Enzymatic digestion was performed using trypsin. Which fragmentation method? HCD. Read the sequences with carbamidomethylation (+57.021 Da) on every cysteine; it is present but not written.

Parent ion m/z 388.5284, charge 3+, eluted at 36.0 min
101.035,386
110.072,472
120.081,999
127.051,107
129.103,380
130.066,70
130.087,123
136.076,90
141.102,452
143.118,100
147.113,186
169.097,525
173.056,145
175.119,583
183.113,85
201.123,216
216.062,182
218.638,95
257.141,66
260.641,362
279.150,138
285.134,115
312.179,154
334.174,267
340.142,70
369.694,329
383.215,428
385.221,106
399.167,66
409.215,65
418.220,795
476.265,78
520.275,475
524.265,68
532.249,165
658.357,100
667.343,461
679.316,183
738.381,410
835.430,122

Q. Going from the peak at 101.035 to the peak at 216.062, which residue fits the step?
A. The two peaks differ by 115.027; this matches aspartate (D), residue mass 115.027.

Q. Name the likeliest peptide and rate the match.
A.
1. (carb)-GDLPAFHAHR | very high

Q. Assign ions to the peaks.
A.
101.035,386 [b1]
110.072,472 [imm(H)]
120.081,999 [imm(F)]
127.051,107 [unassigned]
129.103,380 [unassigned]
130.066,70 [unassigned]
130.087,123 [unassigned]
136.076,90 [unassigned]
141.102,452 [internal PA-CO]
143.118,100 [unassigned]
147.113,186 [unassigned]
169.097,525 [internal PA]
173.056,145 [unassigned]
175.119,583 [y1]
183.113,85 [unassigned]
201.123,216 [unassigned]
216.062,182 [b2]
218.638,95 [unassigned]
257.141,66 [internal FH-CO]
260.641,362 [y4++]
279.150,138 [y7+++]
285.134,115 [internal FH]
312.179,154 [y2]
334.174,267 [y5++]
340.142,70 [unassigned]
369.694,329 [y6++]
383.215,428 [y3]
385.221,106 [unassigned]
399.167,66 [unassigned]
409.215,65 [unassigned]
418.220,795 [y7++]
476.265,78 [unassigned]
520.275,475 [y4]
524.265,68 [internal PAFHA]
532.249,165 [unassigned]
658.357,100 [unassigned]
667.343,461 [y5]
679.316,183 [unassigned]
738.381,410 [y6]
835.430,122 [y7]